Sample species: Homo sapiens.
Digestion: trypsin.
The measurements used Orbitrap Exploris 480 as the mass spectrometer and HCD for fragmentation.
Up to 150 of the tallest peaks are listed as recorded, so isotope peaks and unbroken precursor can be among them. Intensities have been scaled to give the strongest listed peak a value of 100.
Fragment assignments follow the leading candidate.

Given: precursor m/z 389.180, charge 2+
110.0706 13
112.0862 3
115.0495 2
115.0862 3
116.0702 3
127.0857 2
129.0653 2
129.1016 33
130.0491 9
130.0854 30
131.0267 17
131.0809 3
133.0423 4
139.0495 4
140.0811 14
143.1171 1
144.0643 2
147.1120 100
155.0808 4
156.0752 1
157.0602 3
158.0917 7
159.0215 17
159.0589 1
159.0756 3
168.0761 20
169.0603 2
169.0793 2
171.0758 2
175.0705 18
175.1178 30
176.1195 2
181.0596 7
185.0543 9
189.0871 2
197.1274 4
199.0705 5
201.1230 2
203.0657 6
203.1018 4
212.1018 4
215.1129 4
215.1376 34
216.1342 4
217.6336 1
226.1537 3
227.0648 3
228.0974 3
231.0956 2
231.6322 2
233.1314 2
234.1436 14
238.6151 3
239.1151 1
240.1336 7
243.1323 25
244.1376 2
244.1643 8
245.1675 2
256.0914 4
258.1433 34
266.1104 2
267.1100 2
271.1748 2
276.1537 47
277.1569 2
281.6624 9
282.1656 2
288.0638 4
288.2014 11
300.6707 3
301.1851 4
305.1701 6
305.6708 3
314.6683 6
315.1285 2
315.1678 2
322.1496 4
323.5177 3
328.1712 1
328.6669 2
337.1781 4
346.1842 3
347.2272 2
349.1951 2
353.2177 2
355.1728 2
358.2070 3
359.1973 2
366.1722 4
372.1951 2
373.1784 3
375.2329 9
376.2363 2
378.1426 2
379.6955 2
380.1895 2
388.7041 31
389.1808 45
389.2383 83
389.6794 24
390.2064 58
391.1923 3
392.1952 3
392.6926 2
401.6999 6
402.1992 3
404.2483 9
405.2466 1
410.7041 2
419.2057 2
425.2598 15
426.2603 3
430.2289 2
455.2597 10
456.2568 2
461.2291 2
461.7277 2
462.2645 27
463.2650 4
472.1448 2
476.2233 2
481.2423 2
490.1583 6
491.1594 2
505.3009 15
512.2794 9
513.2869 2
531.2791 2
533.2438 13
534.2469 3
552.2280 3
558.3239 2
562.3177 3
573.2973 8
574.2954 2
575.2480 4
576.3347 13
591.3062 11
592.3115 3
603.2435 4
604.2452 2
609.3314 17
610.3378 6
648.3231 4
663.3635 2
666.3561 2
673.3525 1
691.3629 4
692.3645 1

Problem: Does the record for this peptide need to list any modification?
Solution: No, nothing to report.

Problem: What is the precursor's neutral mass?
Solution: The calculation (m/z − 1.00728) × 2 returns 776.345 Da.

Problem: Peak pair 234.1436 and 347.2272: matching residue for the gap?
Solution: The observed gap, 113.0836, agrees with the residue mass of leucine or isoleucine (L/I), 113.0841.

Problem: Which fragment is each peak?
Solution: 147.1120 (y1); 129.1016 (y1-H2O); 130.0854 (y1-NH3); 462.2645 (y4); 234.1436 (y2); 591.3062 (y5); 573.2973 (y5-H2O); 648.3231 (y6); 463.2650 (y4 iso1); 216.1342 (y2-H2O); 159.0756 (a2); 592.3115 (y5 iso1); 574.2954 (y5-H2O iso1); 231.6322 (y4++); 347.2272 (y3); 169.0603 (b2-H2O)

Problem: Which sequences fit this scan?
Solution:
#1 EGEDLSK 0.90